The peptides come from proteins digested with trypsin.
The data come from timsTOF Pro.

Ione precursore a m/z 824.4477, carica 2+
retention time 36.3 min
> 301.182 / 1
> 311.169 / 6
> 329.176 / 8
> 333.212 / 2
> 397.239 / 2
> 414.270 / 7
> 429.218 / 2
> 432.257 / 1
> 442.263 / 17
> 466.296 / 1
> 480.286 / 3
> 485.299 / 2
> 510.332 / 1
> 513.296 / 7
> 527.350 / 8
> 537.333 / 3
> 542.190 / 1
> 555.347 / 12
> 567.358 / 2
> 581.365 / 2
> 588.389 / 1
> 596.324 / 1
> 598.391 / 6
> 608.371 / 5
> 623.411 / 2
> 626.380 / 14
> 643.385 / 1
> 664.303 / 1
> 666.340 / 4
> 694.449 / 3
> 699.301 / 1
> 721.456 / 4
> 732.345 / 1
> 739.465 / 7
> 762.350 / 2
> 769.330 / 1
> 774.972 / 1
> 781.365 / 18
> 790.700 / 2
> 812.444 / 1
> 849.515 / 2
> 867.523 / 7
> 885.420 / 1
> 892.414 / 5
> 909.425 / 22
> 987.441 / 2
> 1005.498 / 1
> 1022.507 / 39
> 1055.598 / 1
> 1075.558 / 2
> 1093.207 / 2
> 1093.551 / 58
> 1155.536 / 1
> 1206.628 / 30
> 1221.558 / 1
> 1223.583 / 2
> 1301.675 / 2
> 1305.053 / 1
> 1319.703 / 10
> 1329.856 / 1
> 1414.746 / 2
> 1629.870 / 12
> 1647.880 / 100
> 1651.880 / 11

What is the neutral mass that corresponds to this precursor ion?
It is 1646.881 Da, since (m/z − 1.00728) × 2 gives that value.

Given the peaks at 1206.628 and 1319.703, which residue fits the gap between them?
That is a gap of 113.075, so it matches leucine or isoleucine (L/I) (residue mass 113.084).

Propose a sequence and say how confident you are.
LGSAILALQDADFVSK [confident, 99%]

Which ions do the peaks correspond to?
301.182 a4
311.169 b4-H2O
329.176 b4
333.212 y3
414.270 a5
442.263 b5
527.350 a6
537.333 b6-H2O
555.347 b6
598.391 a7
608.371 b7-H2O
626.380 b7
666.340 y6
721.456 b8-H2O
739.465 b8
781.365 y7
849.515 b9-H2O
867.523 b9
909.425 y8
1022.507 y9
1093.551 y10
1206.628 y11
1319.703 y12
1414.746 b14
1647.880 p

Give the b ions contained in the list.
b4, b5, b6, b7, b8, b9 and b14.